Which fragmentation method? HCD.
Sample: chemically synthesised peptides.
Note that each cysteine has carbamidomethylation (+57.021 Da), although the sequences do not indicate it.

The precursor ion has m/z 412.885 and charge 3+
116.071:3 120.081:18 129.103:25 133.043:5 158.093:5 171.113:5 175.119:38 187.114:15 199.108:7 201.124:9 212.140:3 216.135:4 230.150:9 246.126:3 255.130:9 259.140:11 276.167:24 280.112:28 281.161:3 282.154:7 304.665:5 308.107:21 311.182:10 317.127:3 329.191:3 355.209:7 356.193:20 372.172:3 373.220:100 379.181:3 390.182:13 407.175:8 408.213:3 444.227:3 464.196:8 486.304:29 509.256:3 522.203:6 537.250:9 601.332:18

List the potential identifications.
1. TKCFVDLPTR [0.99]

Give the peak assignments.
imm. F	120.081
imm. C(cam)	133.043
y1-NH3	158.093
internal PT-CO	171.113
y1	175.119
y3 2+	187.114
internal PT	199.108
b2-H2O	212.140
b2	230.150
y2-NH3	259.140
y2	276.167
internal CF-CO	280.112
internal CF	308.107
y3-H2O	355.209
y3-NH3	356.193
b3-H2O	372.172
y3	373.220
b3	390.182
internal CFV	407.175
y4	486.304
a4	509.256
internal CFVD	522.203
b4	537.250
y5	601.332

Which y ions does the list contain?
y1, y2, y3, y4 and y5.

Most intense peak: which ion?
m/z 373.220 = y3; the last 3 residues (PTR), charge 1+.